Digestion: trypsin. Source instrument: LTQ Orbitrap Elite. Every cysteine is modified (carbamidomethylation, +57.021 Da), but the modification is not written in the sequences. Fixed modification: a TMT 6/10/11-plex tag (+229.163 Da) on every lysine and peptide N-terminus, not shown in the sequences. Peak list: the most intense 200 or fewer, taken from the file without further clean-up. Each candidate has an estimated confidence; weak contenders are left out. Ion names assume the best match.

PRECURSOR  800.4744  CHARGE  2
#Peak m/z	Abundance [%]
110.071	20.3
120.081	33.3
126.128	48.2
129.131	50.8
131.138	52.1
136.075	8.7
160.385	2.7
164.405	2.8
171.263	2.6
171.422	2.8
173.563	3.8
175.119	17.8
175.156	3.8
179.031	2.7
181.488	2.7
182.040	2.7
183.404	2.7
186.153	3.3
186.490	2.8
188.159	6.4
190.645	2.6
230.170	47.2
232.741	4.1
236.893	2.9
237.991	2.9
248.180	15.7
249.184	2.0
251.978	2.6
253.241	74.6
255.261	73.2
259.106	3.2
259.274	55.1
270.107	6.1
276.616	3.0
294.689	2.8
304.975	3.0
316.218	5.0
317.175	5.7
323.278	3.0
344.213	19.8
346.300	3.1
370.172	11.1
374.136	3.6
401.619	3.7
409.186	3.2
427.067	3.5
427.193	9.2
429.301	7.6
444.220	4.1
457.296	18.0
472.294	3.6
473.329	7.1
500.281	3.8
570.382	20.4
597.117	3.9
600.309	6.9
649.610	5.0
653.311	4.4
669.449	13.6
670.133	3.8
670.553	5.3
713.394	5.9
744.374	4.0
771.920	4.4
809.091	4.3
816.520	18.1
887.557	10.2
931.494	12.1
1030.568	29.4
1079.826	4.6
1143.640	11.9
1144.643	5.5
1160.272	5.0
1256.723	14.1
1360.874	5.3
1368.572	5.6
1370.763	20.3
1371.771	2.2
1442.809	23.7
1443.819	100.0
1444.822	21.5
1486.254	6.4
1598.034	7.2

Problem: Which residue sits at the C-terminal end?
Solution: Arginine (R)

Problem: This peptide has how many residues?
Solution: Length: 13 residues.

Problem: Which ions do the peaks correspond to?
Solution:
* 175.119 = y1 +R
* 444.220 = y4 +GPD
* 600.309 = y6 +GV
* 713.394 = y7 +I
* 931.494 = y9 +FA
* 1030.568 = y10 +V
* 344.213 = b1 +N
* 457.296 = b2 +I
* 570.382 = b3 +I
* 669.449 = b4 +V
* 816.520 = b5 +F
* 887.557 = b6 +A
* 370.172 = y3-NH3
* 427.193 = y4-NH3
* 316.218 = a1
* 429.301 = a2
* 270.107 = GPD internal
* 120.081 = Imm-F
* 230.170 = whole tag
* 126.128 = tag reporter
* 129.131 = tag reporter
* 131.138 = tag reporter

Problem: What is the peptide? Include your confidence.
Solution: NIIVFAIGVGPDR (confidence 99%)